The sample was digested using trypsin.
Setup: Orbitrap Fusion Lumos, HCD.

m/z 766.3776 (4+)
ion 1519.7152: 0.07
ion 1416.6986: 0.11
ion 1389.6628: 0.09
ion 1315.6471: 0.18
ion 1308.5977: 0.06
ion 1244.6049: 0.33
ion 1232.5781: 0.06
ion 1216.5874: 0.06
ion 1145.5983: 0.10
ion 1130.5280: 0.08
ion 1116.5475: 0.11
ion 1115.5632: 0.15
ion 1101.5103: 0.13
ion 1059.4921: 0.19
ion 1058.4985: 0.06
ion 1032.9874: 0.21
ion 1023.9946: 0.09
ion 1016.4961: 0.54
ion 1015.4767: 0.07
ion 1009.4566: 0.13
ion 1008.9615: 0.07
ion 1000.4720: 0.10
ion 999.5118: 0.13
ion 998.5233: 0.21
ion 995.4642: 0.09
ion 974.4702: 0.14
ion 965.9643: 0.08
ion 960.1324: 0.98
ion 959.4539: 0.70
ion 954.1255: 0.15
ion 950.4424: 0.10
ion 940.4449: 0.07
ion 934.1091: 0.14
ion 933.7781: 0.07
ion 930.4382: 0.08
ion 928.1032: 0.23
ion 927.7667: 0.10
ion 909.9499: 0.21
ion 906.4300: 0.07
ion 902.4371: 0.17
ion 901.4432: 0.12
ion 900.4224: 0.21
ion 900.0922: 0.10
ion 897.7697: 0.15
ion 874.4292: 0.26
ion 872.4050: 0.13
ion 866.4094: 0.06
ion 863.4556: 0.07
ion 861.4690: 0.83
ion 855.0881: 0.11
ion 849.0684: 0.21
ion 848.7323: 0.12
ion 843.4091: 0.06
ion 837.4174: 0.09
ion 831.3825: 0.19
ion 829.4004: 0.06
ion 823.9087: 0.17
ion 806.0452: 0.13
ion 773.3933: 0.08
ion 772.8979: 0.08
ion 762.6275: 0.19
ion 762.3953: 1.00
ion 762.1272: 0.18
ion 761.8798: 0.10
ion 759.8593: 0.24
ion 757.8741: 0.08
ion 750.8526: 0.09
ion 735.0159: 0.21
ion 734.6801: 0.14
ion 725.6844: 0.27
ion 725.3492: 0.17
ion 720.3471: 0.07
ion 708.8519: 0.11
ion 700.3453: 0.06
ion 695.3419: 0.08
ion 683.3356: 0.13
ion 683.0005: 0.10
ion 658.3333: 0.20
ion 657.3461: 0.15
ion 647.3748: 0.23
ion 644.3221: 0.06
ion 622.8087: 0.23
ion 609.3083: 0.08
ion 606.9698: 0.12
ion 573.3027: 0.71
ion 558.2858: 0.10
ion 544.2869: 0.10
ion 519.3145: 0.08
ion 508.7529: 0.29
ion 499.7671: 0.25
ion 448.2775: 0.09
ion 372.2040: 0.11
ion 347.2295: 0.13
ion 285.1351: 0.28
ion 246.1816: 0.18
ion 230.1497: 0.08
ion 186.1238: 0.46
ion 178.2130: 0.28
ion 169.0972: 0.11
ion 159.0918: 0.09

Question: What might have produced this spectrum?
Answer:
- GKWERPFDVEATKEEDFHVDQATTVK (secure)

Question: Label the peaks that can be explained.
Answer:
- 159.0918: Imm-W
- 169.0972: b_2-NH3
- 186.1238: b_2
- 230.1497: int TK
- 246.1816: y_2
- 285.1351: int FH
- 347.2295: y_3
- 372.2040: b_3
- 448.2775: y_4
- 499.7671: y_9++
- 508.7529: b_8++
- 519.3145: y_5
- 558.2858: b_9++
- 573.3027: y_10++
- 606.9698: y_16+++
- 622.8087: b_10++
- 647.3748: y_6
- 657.3461: b_5
- 658.3333: b_11++
- 683.0005: y_18+++
- 683.3356: y_18+++ isotope
- 695.3419: y_12++
- 708.8519: b_12++
- 734.6801: b_18+++
- 735.0159: b_18+++ isotope
- 750.8526: y_13-H2O++
- 759.8593: y_13++
- 761.8798: prec-H2O++++
- 762.1272: prec-NH3++++
- 762.3953: y_7
- 772.8979: b_13++
- 773.3933: b_13++ isotope
- 806.0452: b_20+++
- 823.9087: y_14++
- 837.4174: b_14++
- 848.7323: b_21+++
- 849.0684: b_21+++ isotope
- 861.4690: y_8
- 872.4050: b_22+++
- 874.4292: y_15++
- 897.7697: y_23+++
- 901.4432: y_16-NH3++
- 909.9499: y_16++
- 950.4424: b_16-H2O++
- 959.4539: b_16++
- 965.9643: y_17-NH3++
- 974.4702: y_17++
- 998.5233: y_9
- 1016.4961: b_8
- 1023.9946: y_18++
- 1032.9874: b_17++
- 1101.5103: b_18++
- 1115.5632: b_9
- 1145.5983: y_10
- 1244.6049: b_10
- 1315.6471: b_11
- 1389.6628: y_12
- 1416.6986: b_12